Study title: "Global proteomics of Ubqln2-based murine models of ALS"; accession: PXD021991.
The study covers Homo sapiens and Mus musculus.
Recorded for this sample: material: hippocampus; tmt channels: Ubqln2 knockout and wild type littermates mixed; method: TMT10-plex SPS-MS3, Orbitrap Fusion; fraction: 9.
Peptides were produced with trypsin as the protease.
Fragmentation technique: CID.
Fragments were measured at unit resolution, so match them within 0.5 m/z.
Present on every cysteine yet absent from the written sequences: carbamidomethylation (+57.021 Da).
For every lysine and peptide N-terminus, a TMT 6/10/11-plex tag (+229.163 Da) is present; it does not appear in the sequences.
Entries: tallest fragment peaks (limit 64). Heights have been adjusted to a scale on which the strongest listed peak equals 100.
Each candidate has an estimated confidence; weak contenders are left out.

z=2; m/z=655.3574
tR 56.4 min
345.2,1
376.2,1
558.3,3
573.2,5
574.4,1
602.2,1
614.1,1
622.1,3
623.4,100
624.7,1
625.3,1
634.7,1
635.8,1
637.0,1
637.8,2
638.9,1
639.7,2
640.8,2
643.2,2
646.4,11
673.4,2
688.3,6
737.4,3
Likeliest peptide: DLDDVM(+15.99)K
Probability: 90%
Modifications: oxidation on M6; Elemental formula: C50[13C]8H98N10[15N]2O19S; Calculated mass: 1308.7001 Da; Precursor error: +0.1 ppm; Explained intensity: 19%; Observed mass: 1308.700 Da; Order taken from the database: D1-D3, V5-K7
Assigned peaks:
ion	m/z
b3	573.2
b3 13C	574.4
y3	622.1
parent-H2O(2+)	646.4
b4	688.3
y4	737.4